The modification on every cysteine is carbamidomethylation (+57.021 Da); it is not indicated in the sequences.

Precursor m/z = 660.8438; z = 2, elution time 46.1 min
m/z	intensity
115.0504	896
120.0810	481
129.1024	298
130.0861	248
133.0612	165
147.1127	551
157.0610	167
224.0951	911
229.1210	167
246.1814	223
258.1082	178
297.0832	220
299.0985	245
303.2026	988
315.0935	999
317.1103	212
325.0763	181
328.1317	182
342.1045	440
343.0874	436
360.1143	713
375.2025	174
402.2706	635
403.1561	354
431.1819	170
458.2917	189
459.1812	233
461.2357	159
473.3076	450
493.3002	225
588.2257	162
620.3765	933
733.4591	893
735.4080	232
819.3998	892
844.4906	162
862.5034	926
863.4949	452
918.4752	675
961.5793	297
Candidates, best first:
  [+43.0058]-NSDVEIFAVGVK - probable, 90%
PTMs: carbamylation on the N-terminus | Theoretical neutral mass: 1319.6721 Da | Intensity explained: 55% | Taxon: Mus musculus | Observed mass: 1319.673 Da | Order not fixed by the main ion series: N1-D3
Peaks accounted for:
147.11 → y1
246.18 → y2
303.20 → y3
402.27 → y4
473.31 → y5
620.38 → y6
733.46 → y7
862.50 → y8
961.58 → y9
360.11 → b3
459.18 → b4
588.23 → b5
129.10 → y1-H2O
130.09 → y1-NH3
844.49 → y8-H2O
342.10 → b3-H2O
343.09 → b3-NH3
375.20 → internal-FAVG
461.24 → internal-EIFA
120.08 → F immonium

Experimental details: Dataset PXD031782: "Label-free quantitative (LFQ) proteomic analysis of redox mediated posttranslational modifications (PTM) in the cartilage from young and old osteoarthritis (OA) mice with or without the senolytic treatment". Sample origin: Mus musculus. Recorded for this sample: strain: C57BL/6; material: knee joint cartilage; health: osteoarthritis (anterior cruciate ligament transection). Digestion was done with trypsin. Data acquired on Q Exactive HF.